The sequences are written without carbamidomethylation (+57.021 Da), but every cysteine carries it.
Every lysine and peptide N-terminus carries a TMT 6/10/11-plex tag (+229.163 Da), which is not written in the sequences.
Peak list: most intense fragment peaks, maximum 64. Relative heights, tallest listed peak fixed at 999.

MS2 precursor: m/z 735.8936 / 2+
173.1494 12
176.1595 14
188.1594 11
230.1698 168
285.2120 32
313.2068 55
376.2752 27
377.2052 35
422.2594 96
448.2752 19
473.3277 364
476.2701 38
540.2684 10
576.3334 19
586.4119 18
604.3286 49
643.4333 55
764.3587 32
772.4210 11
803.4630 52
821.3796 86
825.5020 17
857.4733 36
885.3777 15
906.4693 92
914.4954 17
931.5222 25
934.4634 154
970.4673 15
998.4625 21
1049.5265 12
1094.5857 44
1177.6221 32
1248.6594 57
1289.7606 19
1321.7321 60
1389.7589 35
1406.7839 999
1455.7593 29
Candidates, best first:
* M(+15.99)YQCGLPK [confident]
Error: -3.4 ppm; Intensity explained: 42%; Bond coverage: 7 of 7; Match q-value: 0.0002
Peak labels: y1 376.2752, y2 473.3277, y3 586.4119, y4 643.4333, y5 803.4630, y6 931.5222, y7 1094.5857, b1 377.2052, b2 540.2684, b5 885.3777, b6 998.4625, y6-NH3 914.4954, b2-CH4SO 476.2701, b3-CH4SO 604.3286, b4-CH4SO 764.3587, b5-CH4SO 821.3796, b6-CH4SO 934.4634, a6 970.4673, whole tag 230.1698

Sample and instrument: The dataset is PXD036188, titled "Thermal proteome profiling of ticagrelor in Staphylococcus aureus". Organism: Staphylococcus aureus. Sample conditions: tmt mix: ticagrelor doses and temperatures (2D thermal proteome profiling). Protein cleavage by trypsin. Spectrometer: Q Exactive.